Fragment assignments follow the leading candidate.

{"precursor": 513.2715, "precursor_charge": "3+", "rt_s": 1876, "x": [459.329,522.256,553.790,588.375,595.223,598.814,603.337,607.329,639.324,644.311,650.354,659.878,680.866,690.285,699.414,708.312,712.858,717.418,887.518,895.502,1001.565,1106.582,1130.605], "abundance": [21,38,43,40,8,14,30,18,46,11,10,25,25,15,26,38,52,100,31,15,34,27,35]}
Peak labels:
* 459.33 = y4
* 588.38 = y5
* 607.33 = y11-CH4SO++
* 639.32 = y11++
* 690.29 = b6-H2O
* 712.86 = y12++
* 717.42 = y6
* 887.52 = y8
* 1001.57 = y9
* 1130.61 = y10
Best match: LFM[+15.9949]ENGIEELAKK, confident
Elemental formula: C68H112N16O22S
Calculated monoisotopic mass: 1536.7858 Da
Precursor mass error: +4.5 ppm
Explained intensity: 56%
Stretches of unproven order: G6-I7, L10-K13

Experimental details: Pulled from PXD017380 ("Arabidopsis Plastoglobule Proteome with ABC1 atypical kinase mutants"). The biological source of the sample is Arabidopsis thaliana. Conditions of this sample: strain: Col-0; time: 2.5 weeks growth; medium: soil, 16 hour photoperiod. The enzyme used for digestion was trypsin. Instrument of acquisition: Q Exactive.